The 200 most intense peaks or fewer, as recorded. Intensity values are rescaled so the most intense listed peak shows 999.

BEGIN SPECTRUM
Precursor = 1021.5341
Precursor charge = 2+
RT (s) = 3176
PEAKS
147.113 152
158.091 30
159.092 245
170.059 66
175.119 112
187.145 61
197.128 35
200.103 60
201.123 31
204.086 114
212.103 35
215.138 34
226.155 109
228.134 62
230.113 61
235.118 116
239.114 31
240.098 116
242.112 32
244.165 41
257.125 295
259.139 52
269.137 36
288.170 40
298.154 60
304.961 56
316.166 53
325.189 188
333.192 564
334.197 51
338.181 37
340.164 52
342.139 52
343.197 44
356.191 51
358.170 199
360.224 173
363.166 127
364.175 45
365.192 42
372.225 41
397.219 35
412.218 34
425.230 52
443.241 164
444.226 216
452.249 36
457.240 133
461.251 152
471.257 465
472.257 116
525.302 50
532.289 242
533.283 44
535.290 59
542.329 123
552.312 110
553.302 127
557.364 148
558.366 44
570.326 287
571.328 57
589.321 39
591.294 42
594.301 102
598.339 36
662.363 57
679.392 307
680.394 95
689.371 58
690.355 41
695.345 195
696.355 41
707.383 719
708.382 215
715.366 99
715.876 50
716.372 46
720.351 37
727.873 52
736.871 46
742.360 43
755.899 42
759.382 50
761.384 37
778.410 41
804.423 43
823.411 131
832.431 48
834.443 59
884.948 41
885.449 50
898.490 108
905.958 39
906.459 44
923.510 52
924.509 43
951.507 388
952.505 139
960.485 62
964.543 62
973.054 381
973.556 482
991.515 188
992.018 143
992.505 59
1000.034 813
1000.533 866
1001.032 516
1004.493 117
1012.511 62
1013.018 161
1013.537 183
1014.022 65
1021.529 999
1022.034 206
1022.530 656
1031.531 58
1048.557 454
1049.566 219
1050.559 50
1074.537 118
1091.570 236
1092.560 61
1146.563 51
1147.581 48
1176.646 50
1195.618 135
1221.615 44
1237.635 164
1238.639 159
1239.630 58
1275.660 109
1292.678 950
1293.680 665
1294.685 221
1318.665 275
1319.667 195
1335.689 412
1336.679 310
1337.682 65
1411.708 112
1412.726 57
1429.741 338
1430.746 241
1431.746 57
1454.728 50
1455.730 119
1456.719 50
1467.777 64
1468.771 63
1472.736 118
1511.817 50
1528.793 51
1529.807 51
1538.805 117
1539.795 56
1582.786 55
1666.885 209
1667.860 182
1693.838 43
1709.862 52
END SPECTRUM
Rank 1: ITQQVHPFPK(carb)QYAQWK
Assignment confidence: probable, 90%
Modifications: carbamylation on K10
Elemental formula: C96H140N26O24
Error: +0.1 ppm
Bonds covered: 13 of 15
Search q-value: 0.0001
Protein match: Transglutaminase-like domain-containing protein (DPMN_165243, A0A9D4EVQ6)
Residues: 1197-1212
Species: Dreissena polymorpha
Neutral mass: 2041.054 Da
Fragment matches:
147.113: y1
159.092: imm. W
187.145: a2
197.128: b2-H2O
200.103: int(AQ)
212.103: int(TQ-H2O)
215.138: b2
228.134: int(QV)
230.113: int(TQ)
235.118: int(HP)
257.125: int(QQ)
316.166: y2-NH3
325.189: b3-H2O
333.192: y2
334.197: y2 iso1
340.164: int(TQQ-H2O)
343.197: b3
356.191: int(QQV)
358.170: int(TQQ)
363.166: int(QYA)
365.192: int(QVH)
397.219: int(PK(carb)Q)
443.241: y3-H2O
444.226: y3-NH3
457.240: int(TQQV)
461.251: y3
471.257: b4
472.257: b4 iso1
532.289: y4
542.329: a5
552.312: b5-H2O
553.302: b5-NH3
570.326: b5
571.328: b5 iso1
679.392: a6
680.394: a6 iso1
689.371: b6-H2O
690.355: b6-NH3
695.345: y5
707.383: b6
708.382: b6 iso1
736.871: y11++
755.899: b12++
759.382: int(PK(carb)QYAQ)
823.411: y6
905.958: y14-NH3++
906.459: y14-NH3++ iso1
923.510: a8
924.509: a8 iso1
951.507: b8
952.505: b8 iso1
1013.018: precursor-NH3++
1021.529: precursor++
1022.034: precursor++ iso1
1031.531: b9-NH3
1048.557: b9
1049.566: b9 iso1
1074.537: y8-NH3
1091.570: y8
1221.615: y9-NH3
1318.665: y10-NH3
1319.667: y10-NH3 iso1
1335.689: y10
1455.730: y11-NH3
1472.736: y11
1709.862: b14

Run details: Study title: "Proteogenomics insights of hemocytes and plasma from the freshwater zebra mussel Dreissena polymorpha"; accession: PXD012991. The specimen is from Dreissena polymorpha. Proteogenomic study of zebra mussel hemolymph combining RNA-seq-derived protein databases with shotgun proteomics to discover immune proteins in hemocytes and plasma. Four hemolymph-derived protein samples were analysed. The digest was prepared with trypsin. Acquisition was done on Q Exactive.